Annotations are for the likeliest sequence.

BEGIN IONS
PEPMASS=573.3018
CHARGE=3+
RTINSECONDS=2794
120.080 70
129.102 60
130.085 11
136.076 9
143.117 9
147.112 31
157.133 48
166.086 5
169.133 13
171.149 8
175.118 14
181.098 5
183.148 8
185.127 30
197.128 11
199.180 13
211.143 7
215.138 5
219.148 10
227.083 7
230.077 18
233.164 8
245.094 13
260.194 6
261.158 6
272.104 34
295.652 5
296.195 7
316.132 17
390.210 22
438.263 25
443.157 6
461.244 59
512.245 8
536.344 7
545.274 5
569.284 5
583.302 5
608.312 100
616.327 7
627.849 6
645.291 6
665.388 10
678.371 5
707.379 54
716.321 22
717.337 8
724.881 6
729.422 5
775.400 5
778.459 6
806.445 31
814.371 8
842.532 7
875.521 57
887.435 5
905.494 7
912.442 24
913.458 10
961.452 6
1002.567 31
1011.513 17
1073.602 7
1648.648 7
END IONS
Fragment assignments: 120.080: imm(F); 157.133: a2+; 169.133: int(PV-CO); 175.118: y1+; 185.127: b2+; 197.128: int(PV); 245.094: int(PM(ox)); 295.652: y5-H2O++; 296.195: int(PVV); 316.132: int(PM(ox)A); 390.210: y3+; 461.244: y4+; 608.312: y5+; 645.291: b6+; 707.379: y6+; 716.321: b7+; 806.445: y7+; 912.442: b9+; 1002.567: y9+; 1011.513: b10+; 1073.602: y10+
What it could be:
1. ALESPM(ox)APVVVFATNR	firm
Modifications: oxidation on M6
Elemental formula: C76H124N20O23S
Monoisotopic mass: 1716.8869 Da
Share of listed intensity explained: 55%
Bond coverage: 9 of 15
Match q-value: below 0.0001
Organism: Caenorhabditis elegans
Measured neutral mass: 1716.884 Da

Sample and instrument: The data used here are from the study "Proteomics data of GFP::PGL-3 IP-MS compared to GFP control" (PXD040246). The sample was sourced from Caenorhabditis elegans. Proteolysis: trypsin. MS/MS on Orbitrap Exploris 480, fragmentation by HCD.